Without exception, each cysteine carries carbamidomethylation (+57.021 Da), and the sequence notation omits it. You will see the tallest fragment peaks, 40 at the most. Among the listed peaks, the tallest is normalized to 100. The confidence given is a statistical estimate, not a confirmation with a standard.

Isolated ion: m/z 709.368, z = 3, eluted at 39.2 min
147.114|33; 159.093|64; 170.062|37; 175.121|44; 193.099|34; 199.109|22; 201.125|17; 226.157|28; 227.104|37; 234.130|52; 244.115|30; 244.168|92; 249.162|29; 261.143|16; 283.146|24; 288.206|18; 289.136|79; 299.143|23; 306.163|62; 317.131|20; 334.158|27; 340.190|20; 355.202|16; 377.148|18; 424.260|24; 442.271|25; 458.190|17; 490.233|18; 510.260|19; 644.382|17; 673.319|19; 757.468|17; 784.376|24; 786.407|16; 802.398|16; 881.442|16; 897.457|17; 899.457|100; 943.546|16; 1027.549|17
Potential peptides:
  WFYIDFGGLKPSGSEPTPK, probable
Mods: none
Molecular formula: C102H144N22O28
Bond coverage: 7 of 18
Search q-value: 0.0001
Marked peaks: y1+ = 147.114, y2+ = 244.168, y4+ = 442.271, y8+ = 802.398, y9+ = 899.457, y10+ = 1027.549, b2+ = 334.158, y2-H2O+ = 226.157, y4-H2O+ = 424.260, y9-H2O+ = 881.442, a2+ = 306.163, int. PT = 199.109, int. EP = 227.104, int. DFGG = 377.148, int. PSGSE = 458.190, imm(W) = 159.093

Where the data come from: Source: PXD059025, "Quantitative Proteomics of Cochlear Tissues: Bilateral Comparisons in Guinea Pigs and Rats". The study's record names Rattus norvegicus and Cavia porcellus. Sample details: run type: fraction series; material: cochlea (whole tissue); health: healthy; extract: SDS-PAGE in-gel trypsin digest; fraction: gel slice 4. Digestion protease: trypsin. MS2 spectra: HCD, acquired on Q Exactive.